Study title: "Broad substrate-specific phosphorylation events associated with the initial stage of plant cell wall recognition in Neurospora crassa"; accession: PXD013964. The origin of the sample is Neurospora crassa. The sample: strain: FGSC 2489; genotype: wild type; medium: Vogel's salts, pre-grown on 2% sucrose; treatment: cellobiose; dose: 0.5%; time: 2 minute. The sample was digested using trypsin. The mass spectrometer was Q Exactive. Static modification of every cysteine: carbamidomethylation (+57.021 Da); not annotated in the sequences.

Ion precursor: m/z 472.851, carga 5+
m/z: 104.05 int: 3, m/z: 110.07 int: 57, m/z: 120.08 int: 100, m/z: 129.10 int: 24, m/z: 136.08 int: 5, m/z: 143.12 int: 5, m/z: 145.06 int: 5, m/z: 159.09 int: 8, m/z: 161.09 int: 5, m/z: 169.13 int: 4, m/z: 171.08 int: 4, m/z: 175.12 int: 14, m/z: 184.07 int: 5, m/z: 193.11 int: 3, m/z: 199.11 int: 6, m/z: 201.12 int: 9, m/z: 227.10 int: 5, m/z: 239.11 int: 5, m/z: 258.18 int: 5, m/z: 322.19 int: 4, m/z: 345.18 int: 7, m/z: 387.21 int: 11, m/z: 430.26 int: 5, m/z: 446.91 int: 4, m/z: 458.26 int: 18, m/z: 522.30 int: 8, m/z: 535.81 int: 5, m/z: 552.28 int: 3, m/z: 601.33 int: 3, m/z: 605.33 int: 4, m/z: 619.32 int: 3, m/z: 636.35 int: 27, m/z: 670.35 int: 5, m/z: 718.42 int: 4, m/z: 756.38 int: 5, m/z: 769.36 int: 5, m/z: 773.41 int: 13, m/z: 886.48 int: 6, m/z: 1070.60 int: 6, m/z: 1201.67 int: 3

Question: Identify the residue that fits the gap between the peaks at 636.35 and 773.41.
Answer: The difference is 137.06, which corresponds to histidine (H), residue mass 137.06.

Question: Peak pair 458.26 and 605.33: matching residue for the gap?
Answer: Between the peaks lies a gap of 147.07, matching phenylalanine (F), for which the residue mass is 147.07.

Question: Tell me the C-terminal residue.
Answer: Arginine [R].

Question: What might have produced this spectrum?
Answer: KTDIFTSGATHMALLHNSIFR
Match confidence: secure, 99%
Competing matches: nothing close

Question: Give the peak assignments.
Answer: 104.05 -> imm(M), 110.07 -> imm(H), 120.08 -> imm(F), 145.06 -> SG internal, 175.12 -> y1, 201.12 -> SI internal, 239.11 -> TH internal, 322.19 -> y2, 345.18 -> b3, 387.21 -> y6++, 430.26 -> a4, 446.91 -> y11+++, 458.26 -> b4, 522.30 -> y4, 535.81 -> y9++, 552.28 -> y15+++, 601.33 -> y10++, 605.33 -> b5, 619.32 -> y5-NH3, 636.35 -> y5, 756.38 -> y6-NH3, 773.41 -> y6, 886.48 -> y7, 1070.60 -> y9, 1201.67 -> y10

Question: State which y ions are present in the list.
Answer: y1, y2, y4, y5, y6, y7, y9, y10, y11 and y15.

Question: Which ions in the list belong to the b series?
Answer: b3, b4 and b5.

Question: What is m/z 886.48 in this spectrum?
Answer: For m/z 886.48, the assignment is y7: the last 7 residues (LHNSIFR), charge 1+.

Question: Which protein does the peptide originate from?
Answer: Hemerythrin-like domain-containing protein (NCU00867, Q7SFG4), residues 64 to 84.